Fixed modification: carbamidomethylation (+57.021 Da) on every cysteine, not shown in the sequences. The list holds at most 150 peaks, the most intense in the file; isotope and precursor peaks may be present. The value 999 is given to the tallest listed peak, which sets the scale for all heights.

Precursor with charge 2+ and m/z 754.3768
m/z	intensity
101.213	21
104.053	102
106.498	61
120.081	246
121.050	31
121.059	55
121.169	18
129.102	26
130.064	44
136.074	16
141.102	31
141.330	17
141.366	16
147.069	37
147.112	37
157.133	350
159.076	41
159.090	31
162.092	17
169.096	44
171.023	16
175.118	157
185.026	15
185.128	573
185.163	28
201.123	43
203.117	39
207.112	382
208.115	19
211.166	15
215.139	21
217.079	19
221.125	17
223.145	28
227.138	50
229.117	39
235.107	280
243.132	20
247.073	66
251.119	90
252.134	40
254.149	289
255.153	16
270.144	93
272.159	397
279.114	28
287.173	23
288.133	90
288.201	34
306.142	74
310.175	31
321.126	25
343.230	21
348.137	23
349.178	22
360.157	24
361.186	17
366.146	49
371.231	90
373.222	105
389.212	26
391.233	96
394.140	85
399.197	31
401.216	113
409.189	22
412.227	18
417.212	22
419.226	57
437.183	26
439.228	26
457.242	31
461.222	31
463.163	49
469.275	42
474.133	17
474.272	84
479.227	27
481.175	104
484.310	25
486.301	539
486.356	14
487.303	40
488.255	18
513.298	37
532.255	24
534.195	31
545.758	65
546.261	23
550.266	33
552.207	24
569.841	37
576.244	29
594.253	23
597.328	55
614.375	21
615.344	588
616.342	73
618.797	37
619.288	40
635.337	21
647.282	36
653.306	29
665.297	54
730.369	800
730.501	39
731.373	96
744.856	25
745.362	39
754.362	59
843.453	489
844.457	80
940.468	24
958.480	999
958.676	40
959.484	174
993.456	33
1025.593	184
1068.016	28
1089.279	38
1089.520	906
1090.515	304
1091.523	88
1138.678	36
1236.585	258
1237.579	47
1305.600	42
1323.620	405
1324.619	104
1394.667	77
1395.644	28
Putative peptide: LASFMDIDEPTLR [99%]
Modified residues: none | Molecular formula: C66H106N16O22S | Monoisotopic mass: 1506.7388 Da | Precursor mass error: +0.1 ppm | Explained intensity: 80% | Neutral mass: 1506.739 Da
Marked peaks: [(104.053, "imm M"), (120.081, "imm F"), (157.133, "a2+"), (159.076, "internal AS"), (175.118, "y1+"), (185.128, "b2+"), (201.123, "internal DI-CO"), (207.112, "internal SF-CO"), (208.115, "internal SF-CO M+1"), (215.139, "internal TL"), (229.117, "internal DI"), (235.107, "internal SF"), (247.073, "internal MD"), (251.119, "internal FM-CO"), (254.149, "b3-H2O+"), (255.153, "b3-H2O+ M+1"), (272.159, "b3+"), (279.114, "internal FM"), (288.133, "internal ASF-H2O"), (288.201, "y2+"), (306.142, "internal ASF"), (348.137, "internal SFM-H2O"), (360.157, "internal MDI"), (366.146, "internal SFM"), (391.233, "a4+"), (394.140, "internal FMD"), (401.216, "b4-H2O+"), (419.226, "b4+"), (437.183, "internal ASFM"), (469.275, "y4-NH3+"), (481.175, "internal SFMD"), (486.301, "y4+"), (487.303, "y4+ M+1"), (532.255, "b5-H2O+"), (550.266, "b5+"), (597.328, "y5-H2O+"), (615.344, "y5+"), (616.342, "y5+ M+1"), (618.797, "y10++"), (647.282, "b6-H2O+"), (653.306, "y11-H2O++"), (665.297, "b6+"), (730.369, "y6+"), (731.373, "y6+ M+1"), (745.362, "precursor-H2O++"), (843.453, "y7+"), (844.457, "y7+ M+1"), (940.468, "y8-H2O+"), (958.480, "y8+"), (959.484, "y8+ M+1"), (1089.520, "y9+"), (1090.515, "y9+ M+1"), (1091.523, "y9+ M+2"), (1236.585, "y10+"), (1237.579, "y10+ M+1"), (1305.600, "y11-H2O+"), (1323.620, "y11+"), (1324.619, "y11+ M+1"), (1394.667, "y12+")]

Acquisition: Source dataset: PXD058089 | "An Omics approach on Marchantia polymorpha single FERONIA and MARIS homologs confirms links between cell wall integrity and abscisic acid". The sample analysed here came from Marchantia polymorpha. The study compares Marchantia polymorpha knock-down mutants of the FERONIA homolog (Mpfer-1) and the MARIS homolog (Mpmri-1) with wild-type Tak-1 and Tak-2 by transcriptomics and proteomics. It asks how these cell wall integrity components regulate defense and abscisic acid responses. The sample: run type: fraction series; material: thallus with rhizoids; pooled conditions: Tak-1, Tak-2, Mpfer-1, Mpmri-1; extract: strong cation exchange fractionation; fraction: SCX fraction 6. Enzymatic digestion was performed using trypsin. Fragmentation: HCD; instrument: Q Exactive Plus.